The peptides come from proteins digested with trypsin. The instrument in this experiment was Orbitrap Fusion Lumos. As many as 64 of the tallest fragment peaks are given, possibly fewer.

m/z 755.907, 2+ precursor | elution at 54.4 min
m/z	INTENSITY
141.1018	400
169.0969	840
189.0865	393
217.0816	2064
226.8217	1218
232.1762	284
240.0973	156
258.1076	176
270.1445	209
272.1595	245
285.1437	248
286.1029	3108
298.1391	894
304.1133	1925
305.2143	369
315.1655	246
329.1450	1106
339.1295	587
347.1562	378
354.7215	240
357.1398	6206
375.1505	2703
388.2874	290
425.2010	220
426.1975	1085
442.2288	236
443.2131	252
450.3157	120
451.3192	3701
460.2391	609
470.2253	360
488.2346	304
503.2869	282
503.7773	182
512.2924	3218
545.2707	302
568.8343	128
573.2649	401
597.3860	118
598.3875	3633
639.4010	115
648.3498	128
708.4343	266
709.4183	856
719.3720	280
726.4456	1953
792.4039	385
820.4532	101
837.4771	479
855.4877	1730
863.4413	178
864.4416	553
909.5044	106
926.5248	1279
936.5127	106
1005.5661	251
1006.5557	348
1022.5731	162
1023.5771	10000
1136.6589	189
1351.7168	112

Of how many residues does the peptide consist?
Its length is 11 residues.

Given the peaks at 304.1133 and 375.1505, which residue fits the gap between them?
The gap equals 71.0372 and corresponds to alanine (A), which has a residue mass of 71.0371.

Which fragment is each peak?
451.3192 (y1) | 598.3875 (y2) | 726.4456 (y3) | 855.4877 (y4) | 926.5248 (y5) | 1023.5771 (y6) | 512.2924 (y6 2+) | 1136.6589 (y7) | 568.8343 (y7 2+) | 217.0816 (b2) | 304.1133 (b3) | 375.1505 (b4) | 488.2346 (b5) | 708.4343 (y3-H2O) | 709.4183 (y3-NH3) | 837.4771 (y4-H2O) | 909.5044 (y5-NH3) | 1005.5661 (y6-H2O) | 1006.5557 (y6-NH3) | 503.2869 (y6-H2O 2+) | 503.7773 (y6-NH3 2+) | 286.1029 (b3-H2O) | 357.1398 (b4-H2O) | 470.2253 (b5-H2O) | 189.0865 (a2) | 347.1562 (a4) | 460.2391 (a5) | 141.1018 (PA-CO internal) | 169.0969 (PA internal) | 240.0973 (EQ-H2O internal) | 258.1076 (EQ internal) | 272.1595 (SAI internal) | 298.1391 (PAE internal) | 329.1450 (AEQ internal) | 426.1975 (PAEQ internal) | 573.2649 (PAEQF internal) | 305.2143 (whole tag)

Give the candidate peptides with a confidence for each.
  SESAIPAEQFK[+304.2071] [99%]